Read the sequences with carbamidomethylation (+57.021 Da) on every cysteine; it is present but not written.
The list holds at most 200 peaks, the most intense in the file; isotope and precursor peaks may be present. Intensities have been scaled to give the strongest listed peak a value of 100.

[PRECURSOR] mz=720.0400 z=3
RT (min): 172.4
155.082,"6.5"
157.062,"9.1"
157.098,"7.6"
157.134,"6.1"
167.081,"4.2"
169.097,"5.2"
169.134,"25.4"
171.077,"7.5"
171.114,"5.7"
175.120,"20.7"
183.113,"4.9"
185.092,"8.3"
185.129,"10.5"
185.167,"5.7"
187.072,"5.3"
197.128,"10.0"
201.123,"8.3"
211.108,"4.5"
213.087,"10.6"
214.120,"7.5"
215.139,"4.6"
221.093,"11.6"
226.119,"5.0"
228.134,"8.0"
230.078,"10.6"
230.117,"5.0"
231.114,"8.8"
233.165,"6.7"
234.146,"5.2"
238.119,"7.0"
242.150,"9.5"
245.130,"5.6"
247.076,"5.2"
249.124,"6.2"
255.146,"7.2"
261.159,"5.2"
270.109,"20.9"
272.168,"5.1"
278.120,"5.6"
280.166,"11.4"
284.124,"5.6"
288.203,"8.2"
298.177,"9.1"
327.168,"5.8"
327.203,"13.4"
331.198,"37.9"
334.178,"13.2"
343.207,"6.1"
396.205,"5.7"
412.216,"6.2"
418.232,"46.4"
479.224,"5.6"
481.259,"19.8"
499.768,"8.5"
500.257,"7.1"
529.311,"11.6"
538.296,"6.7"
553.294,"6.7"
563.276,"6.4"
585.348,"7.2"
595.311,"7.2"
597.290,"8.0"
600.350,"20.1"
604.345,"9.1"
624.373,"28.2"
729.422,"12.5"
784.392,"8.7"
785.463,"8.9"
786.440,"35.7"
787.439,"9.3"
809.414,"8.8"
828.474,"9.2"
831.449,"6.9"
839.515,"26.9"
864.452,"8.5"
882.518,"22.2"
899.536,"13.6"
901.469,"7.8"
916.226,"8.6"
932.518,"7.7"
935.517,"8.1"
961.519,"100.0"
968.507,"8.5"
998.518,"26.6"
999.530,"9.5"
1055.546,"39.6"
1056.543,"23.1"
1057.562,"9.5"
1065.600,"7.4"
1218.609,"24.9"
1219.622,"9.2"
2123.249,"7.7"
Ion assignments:
mz,ion
234.146,y2
331.198,y3
418.232,y4
729.422,y7
786.440,y8
901.469,y9
998.518,y10
499.768,y10(2+)
1055.546,y11
1218.609,y12
157.098,y3-18(2+)
595.311,b6-18
809.414,b8-18
270.109,int. GPD
280.166,int. PVT-18
298.177,int. PVT
334.178,int. LYG
787.439,y8+i
999.530,y10+i
1056.543,y11+i
1219.622,y12+i
Proposed peptide: SDPVTLN[Deamidated]VLYGPDGPTISPSK, 45% / SDPVTLNVLYGPDGPTISPSK picked at isotope +1, 45%
A deamidated peptide is hard to tell from a heavier isotope of the unmodified one.
Neutral mass: 2157.098 Da

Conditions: Species: Homo sapiens. Recorded for this sample: material: colon mucosa biopsy (sigmoid); clinical group: ulcerative colitis (non-inflamed tissue); method: nanoLC C18, Q Exactive Plus, positive DDA, label-free. Precursor fragmentation: HCD.